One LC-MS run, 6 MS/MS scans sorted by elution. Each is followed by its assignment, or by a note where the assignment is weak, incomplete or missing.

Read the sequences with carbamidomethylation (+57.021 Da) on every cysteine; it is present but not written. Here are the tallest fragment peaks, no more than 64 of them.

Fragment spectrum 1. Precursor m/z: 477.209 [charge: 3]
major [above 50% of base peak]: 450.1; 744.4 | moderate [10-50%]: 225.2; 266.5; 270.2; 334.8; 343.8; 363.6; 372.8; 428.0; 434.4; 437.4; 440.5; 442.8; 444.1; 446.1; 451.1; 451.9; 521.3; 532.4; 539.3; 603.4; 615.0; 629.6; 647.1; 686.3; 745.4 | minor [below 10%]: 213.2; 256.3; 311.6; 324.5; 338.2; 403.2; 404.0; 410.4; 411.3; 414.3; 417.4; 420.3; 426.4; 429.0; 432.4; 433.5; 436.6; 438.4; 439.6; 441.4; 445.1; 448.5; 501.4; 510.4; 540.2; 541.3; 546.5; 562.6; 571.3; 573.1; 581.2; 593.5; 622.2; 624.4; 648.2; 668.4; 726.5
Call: HSWQM(+15.99)PN(+0.98)GHYR
Estimated confidence: very strong
Also possible: nothing close
Measured neutral mass: 1428.605 Da
Residues whose order the peaks leave open: P6-N7, G8-H9, Y10-R11
Labelled peaks: y2 at 338.2, y4 at 532.4, y6 at 744.4, y6²⁺ at 372.8, y7²⁺ at 446.1, y8²⁺ at 510.4, y9²⁺ at 603.4, y10²⁺ at 647.1, b2 at 225.2, b4 at 539.3, b4²⁺ at 270.2, b5 at 686.3, b5²⁺ at 343.8, b7²⁺ at 450.1, b4-H2O at 521.3, b5-H2O²⁺ at 334.8, b4 isotope at 540.2, y6 isotope at 745.4

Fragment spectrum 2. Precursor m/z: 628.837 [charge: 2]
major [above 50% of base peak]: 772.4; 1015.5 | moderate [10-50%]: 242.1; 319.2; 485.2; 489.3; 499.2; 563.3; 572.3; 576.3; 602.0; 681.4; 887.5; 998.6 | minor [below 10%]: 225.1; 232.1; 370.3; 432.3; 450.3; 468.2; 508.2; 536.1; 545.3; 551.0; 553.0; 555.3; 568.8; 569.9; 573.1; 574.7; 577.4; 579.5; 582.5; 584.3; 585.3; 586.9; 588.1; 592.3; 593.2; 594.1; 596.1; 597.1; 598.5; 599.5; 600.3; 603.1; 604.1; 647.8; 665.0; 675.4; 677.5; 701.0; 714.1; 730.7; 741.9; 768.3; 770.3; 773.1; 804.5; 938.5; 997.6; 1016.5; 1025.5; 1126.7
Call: LQQDPVSGLSGR
Estimated confidence: very strong
Also possible: nothing close
Measured neutral mass: 1255.659 Da
Peptide ends: one end was not made by the enzyme
Residues whose order the peaks leave open: G11-R12
Labelled peaks: y2 at 232.1, y3 at 319.2, y4 at 432.3, y5 at 489.3, y6 at 576.3, y7 at 675.4, y8 at 772.4, y9 at 887.5, y10 at 1015.5, y10²⁺ at 508.2, y11²⁺ at 572.3, b2 at 242.1, b3 at 370.3, b4 at 485.2, b6 at 681.4, b7 at 768.3, b9 at 938.5, b10 at 1025.5, y10-NH3 at 998.6, y11-H2O²⁺ at 563.3, b2-NH3 at 225.1, b4-NH3 at 468.2, y6 isotope at 577.4, y10 isotope at 1016.5

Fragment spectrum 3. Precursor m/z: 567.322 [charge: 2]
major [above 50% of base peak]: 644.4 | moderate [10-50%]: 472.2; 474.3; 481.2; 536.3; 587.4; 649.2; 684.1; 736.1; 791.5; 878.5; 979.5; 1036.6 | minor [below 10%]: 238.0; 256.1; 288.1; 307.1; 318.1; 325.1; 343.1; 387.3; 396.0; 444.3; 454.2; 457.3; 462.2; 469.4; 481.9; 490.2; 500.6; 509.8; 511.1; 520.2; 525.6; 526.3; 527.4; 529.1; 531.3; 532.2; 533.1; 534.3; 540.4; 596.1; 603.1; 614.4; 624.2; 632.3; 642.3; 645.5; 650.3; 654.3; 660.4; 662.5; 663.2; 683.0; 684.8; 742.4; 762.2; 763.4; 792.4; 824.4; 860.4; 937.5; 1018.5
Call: PGTSFGISVLR
Estimated confidence: very strong
Also possible: nothing close
Measured neutral mass: 1132.629 Da
Residues whose order the peaks leave open: L10-R11
Labelled peaks: y2 at 288.1, y3 at 387.3, y4 at 474.3, y5 at 587.4, y6 at 644.4, y7 at 791.5, y8 at 878.5, y9 at 979.5, y10 at 1036.6, b3 at 256.1, b4 at 343.1, b5 at 490.2, b7 at 660.4, y4-NH3 at 457.3, y8-H2O at 860.4, y9-H2O²⁺ at 481.2, y10-H2O at 1018.5, y10-H2O²⁺ at 509.8, b3-H2O at 238.0, b4-H2O at 325.1, b5-H2O at 472.2, b7-H2O at 642.3, a7 at 632.3, y6 isotope at 645.5, y7 isotope at 792.4

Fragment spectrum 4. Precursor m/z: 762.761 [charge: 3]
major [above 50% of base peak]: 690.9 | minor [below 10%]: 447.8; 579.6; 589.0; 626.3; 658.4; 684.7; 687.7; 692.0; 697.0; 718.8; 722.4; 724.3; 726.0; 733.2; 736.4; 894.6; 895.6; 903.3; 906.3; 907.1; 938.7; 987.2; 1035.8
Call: SEPPPAGPSEKN(+0.98)SIPIPTIIIK
Estimated confidence: moderate
Also possible: nothing close
Measured neutral mass: 2285.261 Da
Labelled peaks: y6 at 684.7, y8 at 894.6, y18²⁺ at 938.7, y19²⁺ at 987.2, y20²⁺ at 1035.8, y20³⁺ at 690.9, b14²⁺ at 697.0, y8 isotope at 895.6

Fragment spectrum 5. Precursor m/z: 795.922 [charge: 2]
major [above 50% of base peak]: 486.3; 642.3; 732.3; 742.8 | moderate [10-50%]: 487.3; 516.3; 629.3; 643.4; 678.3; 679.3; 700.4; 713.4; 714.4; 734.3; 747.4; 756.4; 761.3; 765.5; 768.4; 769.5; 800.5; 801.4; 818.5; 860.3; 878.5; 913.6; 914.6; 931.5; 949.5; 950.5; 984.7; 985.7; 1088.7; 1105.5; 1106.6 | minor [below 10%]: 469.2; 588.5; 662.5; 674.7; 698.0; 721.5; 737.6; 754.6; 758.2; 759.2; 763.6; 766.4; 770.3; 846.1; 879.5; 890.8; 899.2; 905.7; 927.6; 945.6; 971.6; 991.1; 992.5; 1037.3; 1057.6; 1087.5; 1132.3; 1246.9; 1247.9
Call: ACIDFAISAK(+27.99)PLTR
Estimated confidence: strong
Also possible: nothing close
Measured neutral mass: 1589.829 Da
Residues whose order the peaks leave open: A1-I3, D4-F5, P11-R14
Labelled peaks: y4 at 486.3, y5 at 642.3, y6 at 713.4, y7 at 800.5, y8 at 913.6, y9 at 984.7, y11 at 1246.9, b6 at 678.3, b8 at 878.5, b9 at 949.5, b10 at 1105.5, y4-NH3 at 469.2, b9-H2O at 931.5, b10-H2O at 1087.5, y4 isotope at 487.3, y5 isotope at 643.4, y8 isotope at 914.6, y9 isotope at 985.7

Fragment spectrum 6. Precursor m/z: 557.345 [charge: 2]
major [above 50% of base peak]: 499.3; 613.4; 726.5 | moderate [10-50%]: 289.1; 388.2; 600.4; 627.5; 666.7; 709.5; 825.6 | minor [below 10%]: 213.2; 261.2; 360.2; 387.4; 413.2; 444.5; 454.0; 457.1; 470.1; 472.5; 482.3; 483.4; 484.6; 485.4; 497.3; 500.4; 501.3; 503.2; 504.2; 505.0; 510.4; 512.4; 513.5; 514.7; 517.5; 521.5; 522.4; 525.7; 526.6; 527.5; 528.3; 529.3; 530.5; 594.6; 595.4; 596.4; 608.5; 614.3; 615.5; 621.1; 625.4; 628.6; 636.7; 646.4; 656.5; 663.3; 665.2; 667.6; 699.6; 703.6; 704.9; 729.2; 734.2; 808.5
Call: (+27.99)-FLVLNPVKR
Estimated confidence: strong
Also possible: nothing close
Measured neutral mass: 1112.675 Da
Residues whose order the peaks leave open: F1-L2, P6-R9
Labelled peaks: y4 at 499.3, y5 at 613.4, y6 at 726.5, y7 at 825.6, y7²⁺ at 413.2, b2 at 289.1, b3 at 388.2, b4 at 501.3, b5 at 615.5, y4-NH3 at 482.3, y5-NH3 at 596.4, y6-NH3 at 709.5, y7-NH3 at 808.5, a2 at 261.2, a3 at 360.2, y4 isotope at 500.4, y5 isotope at 614.3

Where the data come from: Species listed for the study: Mus musculus and Rattus norvegicus. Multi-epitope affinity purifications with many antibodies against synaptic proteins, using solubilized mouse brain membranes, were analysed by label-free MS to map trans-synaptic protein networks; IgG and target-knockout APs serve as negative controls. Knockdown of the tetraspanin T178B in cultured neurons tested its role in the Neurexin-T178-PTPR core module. Sample conditions: material: brain membrane fraction; treatment: affinity purification with anti-CAC1E; method: Orbitrap Elite, CID top10. Proteins were subjected to digestion with trypsin. These are CID spectra. Fragments were measured at unit resolution, so match them within 0.5 m/z.